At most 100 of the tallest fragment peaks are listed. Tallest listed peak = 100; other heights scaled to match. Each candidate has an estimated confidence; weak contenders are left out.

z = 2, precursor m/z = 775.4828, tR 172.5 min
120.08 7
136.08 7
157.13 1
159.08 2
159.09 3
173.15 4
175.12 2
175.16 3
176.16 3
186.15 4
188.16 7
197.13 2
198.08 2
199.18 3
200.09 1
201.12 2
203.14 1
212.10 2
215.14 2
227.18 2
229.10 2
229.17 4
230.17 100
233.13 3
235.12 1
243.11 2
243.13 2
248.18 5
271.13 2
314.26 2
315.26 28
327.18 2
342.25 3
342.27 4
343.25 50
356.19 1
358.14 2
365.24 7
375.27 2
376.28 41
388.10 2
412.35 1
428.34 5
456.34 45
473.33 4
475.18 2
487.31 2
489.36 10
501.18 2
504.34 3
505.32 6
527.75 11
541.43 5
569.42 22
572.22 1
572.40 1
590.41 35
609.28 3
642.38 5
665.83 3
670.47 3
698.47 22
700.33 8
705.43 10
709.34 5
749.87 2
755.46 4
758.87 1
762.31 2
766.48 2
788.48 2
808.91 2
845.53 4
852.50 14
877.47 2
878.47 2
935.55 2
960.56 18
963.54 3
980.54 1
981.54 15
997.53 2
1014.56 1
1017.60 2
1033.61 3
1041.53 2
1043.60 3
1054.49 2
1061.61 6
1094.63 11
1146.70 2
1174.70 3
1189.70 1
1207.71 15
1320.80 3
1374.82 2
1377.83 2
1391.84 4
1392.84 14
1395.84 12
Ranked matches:
1. (tmt)-ILIEFDTLK(tmt) - secure
Chemical formula: C68[13C]8H126N12[15N]2O19
Monoisotopic mass: 1548.9533 Da
Backbone bonds with an ion: 8 of 8
Protein match: Protein mono-ADP-ribosyltransferase PARP14 (PARP14, Q460N5)
Observed mass: 1548.951 Da
Order not shown by the fragments: none
Peaks accounted for: 230.17 [whole tag] | 343.25 [b1] | 456.34 [b2] | 376.28 [y1] | 590.41 [y3] | 315.26 [a1] | 569.42 [b3] | 698.47 [b4] | 960.56 [b6] | 1207.71 [y8] | 981.54 [y6] | 852.50 [y5] | 1094.63 [y7] | 489.36 [y2] | 705.43 [y4] | 120.08 [F immonium] | 1061.61 [b7] | 428.34 [a2] | 541.43 [a3] | 845.53 [b5] | 1043.60 [b7-18] | 670.47 [a4] | 963.54 [y6-18] | 1174.70 [b8] | 199.18 [int(LI-28)] | 1033.61 [a7] | 227.18 [int(LI)] | 243.13 [int(IE)] | 766.48 [precursor-18^2] | 215.14 [int(TL)] | 1146.70 [a8] | 197.13 [int(TL-18)] | 572.40 [y3-18] | 1189.70 [y8-18]

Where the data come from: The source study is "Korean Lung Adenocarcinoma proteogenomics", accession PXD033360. Origin (species): Homo sapiens. The sample: material: lung tissue; clinical group: never-smoker lung adenocarcinoma without EGFR or ALK alteration; extract: tryptic peptides, high-pH reversed-phase fraction, global proteome; fraction: 18. The proteins had been digested by trypsin. MS2 spectra: HCD, acquired on Q Exactive.